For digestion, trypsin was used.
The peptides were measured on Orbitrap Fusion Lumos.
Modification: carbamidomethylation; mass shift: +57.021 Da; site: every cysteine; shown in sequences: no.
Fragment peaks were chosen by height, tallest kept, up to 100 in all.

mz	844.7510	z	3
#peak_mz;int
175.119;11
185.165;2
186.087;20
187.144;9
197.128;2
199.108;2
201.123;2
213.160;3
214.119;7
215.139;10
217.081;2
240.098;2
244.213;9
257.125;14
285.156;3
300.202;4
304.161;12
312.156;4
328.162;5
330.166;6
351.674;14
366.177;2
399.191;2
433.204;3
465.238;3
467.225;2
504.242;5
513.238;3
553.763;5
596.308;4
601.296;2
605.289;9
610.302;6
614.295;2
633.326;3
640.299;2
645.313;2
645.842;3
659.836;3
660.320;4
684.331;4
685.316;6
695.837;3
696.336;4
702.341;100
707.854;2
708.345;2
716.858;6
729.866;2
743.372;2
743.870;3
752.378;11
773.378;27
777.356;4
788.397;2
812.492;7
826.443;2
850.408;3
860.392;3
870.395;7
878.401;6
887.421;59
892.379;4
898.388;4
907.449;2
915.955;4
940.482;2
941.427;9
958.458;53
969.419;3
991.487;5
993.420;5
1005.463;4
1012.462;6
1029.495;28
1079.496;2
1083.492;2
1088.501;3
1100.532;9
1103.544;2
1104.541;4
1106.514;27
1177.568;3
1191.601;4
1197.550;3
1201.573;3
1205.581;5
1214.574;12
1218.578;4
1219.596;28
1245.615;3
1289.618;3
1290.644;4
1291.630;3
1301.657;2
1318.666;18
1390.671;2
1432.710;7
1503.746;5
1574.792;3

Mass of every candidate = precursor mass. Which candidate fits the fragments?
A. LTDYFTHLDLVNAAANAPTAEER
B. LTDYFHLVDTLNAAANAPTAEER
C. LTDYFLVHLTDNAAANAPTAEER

A
Counting the matched b and y ions gives 30 for A, 27 for B and 24 for C.

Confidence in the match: 0.98
Fragment assignments:
175.119,y1
185.165,int LV-CO
186.087,int NA
187.144,a2
197.128,b2-H2O
199.108,int PT
213.160,int LV
214.119,int VN
215.139,b2
217.081,int TD
257.125,int NAA
285.156,int VNA
304.161,y2
312.156,b3-H2O
328.162,int NAAA
330.166,b3
351.674,y6²⁺
366.177,int HLD
433.204,y3
467.225,int THLD
504.242,y4
553.763,b9²⁺
601.296,b10-H2O²⁺
605.289,y5
610.302,b10²⁺
640.299,b5
659.836,b11²⁺
684.331,y6-H2O
685.316,y6-NH3
702.341,y6
707.854,b12-H2O²⁺
708.345,b12-NH3²⁺
716.858,b12²⁺
743.372,b13-H2O²⁺
743.870,b13-NH3²⁺
752.378,b13²⁺
773.378,y7
850.408,a7
860.392,b7-H2O
870.395,y8-NH3
878.401,b7
887.421,y8
907.449,b17-NH3²⁺
915.955,b17²⁺
941.427,y9-NH3
958.458,y9
991.487,b8
1012.462,y10-NH3
1029.495,y10
1088.501,b9-H2O
1100.532,y11
1106.514,b9
1191.601,a10
1197.550,y12-NH3
1214.574,y12
1219.596,b10
1318.666,b11
1432.710,b12
1503.746,b13
1574.792,b14